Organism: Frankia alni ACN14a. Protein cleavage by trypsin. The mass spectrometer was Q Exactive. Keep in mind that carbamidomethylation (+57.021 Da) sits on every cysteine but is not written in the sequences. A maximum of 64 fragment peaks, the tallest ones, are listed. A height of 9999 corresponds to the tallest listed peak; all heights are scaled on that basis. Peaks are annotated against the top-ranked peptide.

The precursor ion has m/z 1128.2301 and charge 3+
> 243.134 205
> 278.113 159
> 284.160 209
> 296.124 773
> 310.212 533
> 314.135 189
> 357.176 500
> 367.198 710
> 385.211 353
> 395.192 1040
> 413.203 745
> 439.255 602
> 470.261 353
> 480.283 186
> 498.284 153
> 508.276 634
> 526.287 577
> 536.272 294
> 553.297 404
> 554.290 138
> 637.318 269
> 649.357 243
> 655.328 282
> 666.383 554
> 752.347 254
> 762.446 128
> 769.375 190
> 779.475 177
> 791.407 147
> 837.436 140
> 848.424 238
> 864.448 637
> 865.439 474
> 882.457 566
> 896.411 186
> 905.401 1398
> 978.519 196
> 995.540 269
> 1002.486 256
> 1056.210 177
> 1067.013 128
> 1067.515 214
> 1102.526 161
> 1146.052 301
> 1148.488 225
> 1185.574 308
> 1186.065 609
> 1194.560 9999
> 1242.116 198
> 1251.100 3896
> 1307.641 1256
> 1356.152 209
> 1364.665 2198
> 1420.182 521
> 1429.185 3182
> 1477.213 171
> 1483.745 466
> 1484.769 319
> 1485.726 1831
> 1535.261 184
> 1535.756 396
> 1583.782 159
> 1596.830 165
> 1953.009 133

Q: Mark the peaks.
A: 905.401 (y7); 1148.488 (y9 +QD); 896.411 (y15^2); 1002.486 (y17^2 +LV); 1067.013 (y18^2 +E); 1102.526 (y19^2 +A); 1146.052 (y20^2 +S); 1194.560 (y21^2 +P); 1251.100 (y22^2 +L); 1307.641 (y23^2 +L); 1429.185 (y25^2 +EN); 1485.726 (y26^2 +I); 1535.261 (y27^2 +V); 1583.782 (y28^2 +P); 314.135 (b3 +ESP); 413.203 (b4 +V); 526.287 (b5 +I); 655.328 (b6 +E); 769.375 (b7 +N); 882.457 (b8 +L); 995.540 (b9 +L); 1364.665 (b25^2); 1185.574 (y21-18^2); 1186.065 (y21-17^2); 1242.116 (y22-18^2); 1420.182 (y25-18^2); 1477.213 (y26-17^2); 296.124 (b3-18); 395.192 (b4-18); 508.276 (b5-18); 637.318 (b6-18); 752.347 (b7-17); 864.448 (b8-18); 865.439 (b8-17); 978.519 (b9-17); 1356.152 (b25-17^2); 385.211 (a4); 243.134 (IE internal); 284.160 (SPV internal); 310.212 (PVI internal); 357.176 (IEN internal); 439.255 (PVIE internal); 470.261 (IENL internal); 553.297 (PVIEN internal); 666.383 (PVIENL internal); 1067.515 (y18^2 13C); 1535.756 (y27^2 13C)

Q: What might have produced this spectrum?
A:
* ESPVIENLLPSAELVSSLRAEQDYSYTSER: almost certain, 99%

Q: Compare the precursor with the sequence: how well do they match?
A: Theoretical m/z 1128.2265; mass error +3.2 ppm.